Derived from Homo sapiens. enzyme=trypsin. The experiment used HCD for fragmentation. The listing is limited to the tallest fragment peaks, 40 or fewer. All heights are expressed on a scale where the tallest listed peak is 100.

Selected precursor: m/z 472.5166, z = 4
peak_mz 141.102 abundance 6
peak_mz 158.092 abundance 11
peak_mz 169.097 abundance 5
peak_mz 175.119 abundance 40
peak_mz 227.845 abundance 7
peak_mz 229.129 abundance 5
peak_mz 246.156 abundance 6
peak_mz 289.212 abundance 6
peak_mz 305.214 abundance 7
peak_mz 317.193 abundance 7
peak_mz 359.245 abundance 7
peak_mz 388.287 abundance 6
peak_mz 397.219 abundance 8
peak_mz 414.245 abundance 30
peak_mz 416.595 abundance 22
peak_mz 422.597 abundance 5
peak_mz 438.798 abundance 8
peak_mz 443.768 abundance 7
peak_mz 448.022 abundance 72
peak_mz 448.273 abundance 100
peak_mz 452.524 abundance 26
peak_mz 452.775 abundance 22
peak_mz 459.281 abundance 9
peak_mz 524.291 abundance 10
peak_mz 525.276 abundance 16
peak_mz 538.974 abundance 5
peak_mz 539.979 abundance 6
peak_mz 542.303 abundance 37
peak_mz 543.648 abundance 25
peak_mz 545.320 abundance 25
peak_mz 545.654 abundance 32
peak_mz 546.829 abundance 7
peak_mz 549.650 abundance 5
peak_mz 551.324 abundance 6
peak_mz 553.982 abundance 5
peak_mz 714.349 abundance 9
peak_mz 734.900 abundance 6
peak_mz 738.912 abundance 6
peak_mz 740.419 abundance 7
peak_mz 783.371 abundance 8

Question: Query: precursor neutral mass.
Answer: (m/z − 1.00728) × 4 = 1886.037 Da.

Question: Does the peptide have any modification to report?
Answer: Yes, record a TMTpro tag on the N-terminus, a TMTpro tag on K2 and phosphorylation on S4.

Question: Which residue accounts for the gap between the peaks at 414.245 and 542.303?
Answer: They sit 128.058 apart, and that matches glutamine (Q) (residue mass 128.059).

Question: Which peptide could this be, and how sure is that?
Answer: (tmtpro)-RK(tmtpro)LS(ph)GDQPAAR - confident

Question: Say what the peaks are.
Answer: {"int. PA-CO": 141.102, "y1-NH3": 158.092, "int. PA": 169.097, "y1": 175.119, "y2-NH3": 229.129, "y2": 246.156, "cleaved tag": 305.214, "y3": 317.193, "y4-NH3": 397.219, "y4": 414.245, "b2-NH3 2+": 438.798, "p-H3PO4 4+": 448.022, "p-H3PO4 4+ iso1": 448.273, "b8 3+": 524.291, "y5-NH3": 525.276, "y5": 542.303, "y7": 714.349, "y8-H3PO4": 783.371}